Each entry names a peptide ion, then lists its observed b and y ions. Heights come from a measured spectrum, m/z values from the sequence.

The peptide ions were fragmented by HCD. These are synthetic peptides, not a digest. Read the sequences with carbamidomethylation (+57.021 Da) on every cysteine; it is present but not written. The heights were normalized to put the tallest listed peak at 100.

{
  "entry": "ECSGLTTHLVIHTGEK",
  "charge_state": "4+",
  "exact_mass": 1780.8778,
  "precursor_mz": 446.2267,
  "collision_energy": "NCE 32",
  "mz_values": [147.113,286.145,290.081,333.177,345.198,378.880,392.222,412.563,434.225,498.275,517.293,567.817,571.283,618.341,674.883,684.367,703.394,783.436,896.520,1033.579],
  "intensity_values": [63,25,13,34,10,11,7,30,74,10,100,50,64,90,28,38,47,70,65,11],
  "label": ["y1","y5++","b2","y3","y9+++","y10+++","y7++","y11+++","y4","y14+++","y9++","y10++","y5","y11++","y12++","y6","y13++","y7","y8","y9"]
}

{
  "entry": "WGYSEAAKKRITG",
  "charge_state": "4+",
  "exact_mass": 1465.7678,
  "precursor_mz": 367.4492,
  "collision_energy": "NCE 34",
  "mz_values": [177.087,244.108,351.735,387.253,422.772,446.272,487.293,530.809,574.367,702.462,773.499,844.536],
  "intensity_values": [15,12,36,51,70,31,12,36,100,40,15,15],
  "label": ["y2","b2","y6++","y7++","y8++","y4","y9++","y10++","y5","y6","y7","y8"]
}

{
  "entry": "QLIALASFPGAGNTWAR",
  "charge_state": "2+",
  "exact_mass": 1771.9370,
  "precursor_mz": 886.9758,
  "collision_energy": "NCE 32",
  "mz_values": [175.119,242.150,246.156,355.234,426.271,432.235,465.233,533.283,538.767,539.355,610.392,697.424,704.347,775.385,832.406,929.459,1076.527,1163.559,1234.596,1347.680,1418.718,1531.802],
  "intensity_values": [4,24,2,20,18,2,3,2,1,4,3,1,6,3,6,100,26,52,52,24,29,11],
  "label": ["y1","b2","y2","b3","b4","y3","y9++","y4","y10++","b5","b6","b7","y6","y7","y8","y9","y10","y11","y12","y13","y14","y15"]
}

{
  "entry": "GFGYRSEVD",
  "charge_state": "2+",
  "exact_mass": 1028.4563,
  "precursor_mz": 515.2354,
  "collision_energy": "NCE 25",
  "mz_values": [134.045,205.097,233.113,262.119,362.156,399.182,413.190,425.182,448.717,486.725,581.283,605.289,668.315,768.352,797.358,825.374,896.426],
  "intensity_values": [23,22,15,6,1,5,2,1,7,4,4,7,2,9,48,100,27],
  "label": ["y1","b2","y2","b3","y3","b7++","y7++","b4","b8++","y8++","b5","y5","b6","y6","b7","y7","b8"]
}